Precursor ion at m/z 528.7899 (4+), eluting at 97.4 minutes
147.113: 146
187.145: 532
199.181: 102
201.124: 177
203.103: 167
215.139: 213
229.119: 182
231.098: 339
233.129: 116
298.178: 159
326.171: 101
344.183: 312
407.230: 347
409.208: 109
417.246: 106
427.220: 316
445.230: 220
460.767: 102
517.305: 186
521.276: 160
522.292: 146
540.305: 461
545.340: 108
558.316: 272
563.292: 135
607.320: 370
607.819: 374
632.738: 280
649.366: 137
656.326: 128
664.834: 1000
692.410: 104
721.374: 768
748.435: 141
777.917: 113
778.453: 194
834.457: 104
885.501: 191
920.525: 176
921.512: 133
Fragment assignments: 147.113 y1 +K | 407.230 y3 +PY | 521.276 y4 +N | 649.366 y5 +K | 748.435 y6 +V | 885.501 y7 +H | 607.320 y10^2 +AQE | 664.834 y11^2 +D | 721.374 y12^2 +L | 777.917 y13^2 +I | 834.457 y14^2 +L | 215.139 b2 +TL | 445.230 b4 +TE | 558.316 b5 +L | 563.292 y9-NH3^2 | 656.326 y11-NH3^2 | 298.178 b3-H2O | 427.220 b4-H2O | 540.305 b5-H2O | 187.145 a2 | 201.124 internal LD-CO | 203.103 internal TE-CO | 229.119 internal LD | 231.098 internal TE | 326.171 internal LTE-H2O | 344.183 internal LTE | 607.819 y10^2 M+1
Interpretation: TLTELILDAQEHVKNPYK
P(correct): 99%
Elemental formula: C95H154N24O30 | Calculated mass: 2111.1263 Da | Precursor mass error: +2.0 ppm | Matched intensity: 80% | Bonds covered: 12 of 17 | Residues the ladder does not order: T1-L2, T3-E4, A9-E11, P16-Y17

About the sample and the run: Sample: Homo sapiens. Recorded for this sample: treatment: SP1 motif DNA; method: label-free; reduction/alkylation: DTT and iodoacetamide. Proteins were subjected to digestion with trypsin. Fragmentation was done with HCD.